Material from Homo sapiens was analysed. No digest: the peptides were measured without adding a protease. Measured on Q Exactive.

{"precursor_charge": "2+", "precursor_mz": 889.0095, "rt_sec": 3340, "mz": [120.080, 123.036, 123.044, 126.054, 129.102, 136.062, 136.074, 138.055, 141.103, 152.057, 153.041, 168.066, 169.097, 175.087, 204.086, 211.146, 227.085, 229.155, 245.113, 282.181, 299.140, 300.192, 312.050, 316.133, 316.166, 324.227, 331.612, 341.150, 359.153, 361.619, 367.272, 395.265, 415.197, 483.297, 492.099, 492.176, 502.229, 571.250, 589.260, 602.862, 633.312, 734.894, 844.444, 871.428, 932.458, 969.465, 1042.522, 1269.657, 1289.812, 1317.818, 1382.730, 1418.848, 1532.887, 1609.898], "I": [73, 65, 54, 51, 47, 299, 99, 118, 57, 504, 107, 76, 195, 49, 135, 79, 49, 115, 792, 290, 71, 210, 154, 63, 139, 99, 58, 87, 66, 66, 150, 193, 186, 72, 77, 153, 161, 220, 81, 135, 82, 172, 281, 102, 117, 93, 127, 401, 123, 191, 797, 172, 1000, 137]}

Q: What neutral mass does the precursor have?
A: 1776.004 Da, where the mass equals 2 times (m/z − 1.00728).

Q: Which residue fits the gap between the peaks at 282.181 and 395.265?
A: The difference is 113.084, which corresponds to leucine or isoleucine (L/I), residue mass 113.084.

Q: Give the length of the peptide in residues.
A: 16 residues long.

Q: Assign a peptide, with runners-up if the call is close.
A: APIIININRAQLTNPE 99%

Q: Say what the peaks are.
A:
  141.103 a2
  169.097 b2
  211.146 PI internal
  245.113 y2
  282.181 b3
  324.227 PII internal
  341.150 y3-H2O
  359.153 y3
  367.272 a4
  395.265 b4
  602.862 b11²⁺
  1042.522 y9
  1269.657 y11
  1382.730 y12
  1418.848 b13
  1532.887 b14

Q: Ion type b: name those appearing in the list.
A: b2, b3, b4, b11, b13 and b14.

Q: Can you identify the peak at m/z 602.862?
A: Assignment for m/z 602.862: b11²⁺, i.e. the first 11 residues (APIIININRAQ), charge 2+.

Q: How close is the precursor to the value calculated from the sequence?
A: From the calculated m/z, 889.0020, an error of +8.5 ppm follows.